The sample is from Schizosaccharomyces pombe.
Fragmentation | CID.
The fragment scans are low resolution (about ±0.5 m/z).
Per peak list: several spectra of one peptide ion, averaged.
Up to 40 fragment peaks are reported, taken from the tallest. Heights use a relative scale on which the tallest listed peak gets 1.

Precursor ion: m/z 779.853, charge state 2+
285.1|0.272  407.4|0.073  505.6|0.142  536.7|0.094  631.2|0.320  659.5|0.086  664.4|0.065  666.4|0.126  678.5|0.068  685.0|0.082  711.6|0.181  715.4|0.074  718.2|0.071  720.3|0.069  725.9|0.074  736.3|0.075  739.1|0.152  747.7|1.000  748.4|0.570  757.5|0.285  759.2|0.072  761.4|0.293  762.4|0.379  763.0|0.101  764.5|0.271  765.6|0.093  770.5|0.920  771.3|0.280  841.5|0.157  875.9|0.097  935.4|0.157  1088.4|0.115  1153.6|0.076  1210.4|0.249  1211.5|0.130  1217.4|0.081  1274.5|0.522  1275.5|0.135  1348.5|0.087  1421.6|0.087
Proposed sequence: HFGENYM(+15.99)QEFLK
ID confidence: 99%
PTMs: oxidation on M7
Formula: C71H99N17O21S
Calculated monoisotopic mass: 1557.6922 Da
Organism: Schizosaccharomyces pombe
Order not fixed by the main ion series: N5-Y6, Q8-E9, F10-K12
Ions assigned:
  285.1 b2
  407.4 y3
  664.4 y5
  711.6 y11(2+)
  720.3 a6
  748.4 b6
  770.5 p-18(2+)
  1088.4 y8
  1217.4 y9
  1274.5 y10
  1275.5 y10 M+1
  1421.6 y11